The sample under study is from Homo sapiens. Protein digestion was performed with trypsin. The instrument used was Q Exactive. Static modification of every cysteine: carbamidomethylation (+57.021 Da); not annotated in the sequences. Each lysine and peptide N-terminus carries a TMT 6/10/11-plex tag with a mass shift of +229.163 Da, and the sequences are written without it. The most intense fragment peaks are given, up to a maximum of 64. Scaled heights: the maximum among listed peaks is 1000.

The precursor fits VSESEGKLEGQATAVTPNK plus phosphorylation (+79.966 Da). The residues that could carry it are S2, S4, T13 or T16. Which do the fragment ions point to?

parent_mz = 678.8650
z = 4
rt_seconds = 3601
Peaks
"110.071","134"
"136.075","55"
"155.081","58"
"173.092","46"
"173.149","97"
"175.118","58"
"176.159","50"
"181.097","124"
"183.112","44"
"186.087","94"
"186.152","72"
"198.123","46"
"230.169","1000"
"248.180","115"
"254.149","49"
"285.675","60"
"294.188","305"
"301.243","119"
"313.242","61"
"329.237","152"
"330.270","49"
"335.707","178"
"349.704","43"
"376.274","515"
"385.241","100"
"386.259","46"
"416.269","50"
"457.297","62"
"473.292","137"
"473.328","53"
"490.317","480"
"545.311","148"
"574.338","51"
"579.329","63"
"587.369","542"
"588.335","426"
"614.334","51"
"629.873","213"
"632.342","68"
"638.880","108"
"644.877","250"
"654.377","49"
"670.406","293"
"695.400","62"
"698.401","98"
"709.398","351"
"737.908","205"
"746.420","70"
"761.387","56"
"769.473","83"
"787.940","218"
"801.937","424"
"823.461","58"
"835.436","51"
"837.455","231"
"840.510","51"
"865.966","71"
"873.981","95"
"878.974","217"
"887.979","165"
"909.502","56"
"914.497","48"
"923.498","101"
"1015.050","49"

T16 bears the modification, and the peptide is VSESEGKLEGQATAVT(ph)PNK. The modification must be on T16, not on T13, to fit b13^2 at 887.979 and b14^2 at 923.498. Agreement with b7^2 at 588.335, b9^2 at 709.398 and b11^2 at 801.937 is found for T16 but not for S4. Take b7^2 at 588.335, b9^2 at 709.398 and b11^2 at 801.937: this evidence fits T16 and not S2.

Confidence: 99%
Identified fragments:
- 155.08: AT-H2O internal
- 173.09: AT internal
- 186.09: GQ internal
- 230.17: cleaved tag
- 285.68: y3-NH3^2
- 294.19: y3^2
- 301.24: a1
- 329.24: b1
- 335.71: y4-H3PO4^2
- 376.27: y1
- 385.24: y5-H3PO4^2
- 416.27: b2
- 473.29: y2-NH3
- 490.32: y2
- 545.31: b3
- 579.33: b7-H2O^2
- 587.37: y3
- 588.34: b7^2
- 614.33: b4-H2O
- 632.34: b4
- 644.88: b8^2
- 670.41: y4-H3PO4
- 709.40: b9^2
- 737.91: b10^2
- 761.39: b5
- 769.47: y5-H3PO4
- 801.94: b11^2
- 837.46: b12^2
- 840.51: y6-H3PO4
- 878.97: b13-H2O^2
- 887.98: b13^2
- 914.50: b14-H2O^2
- 923.50: b14^2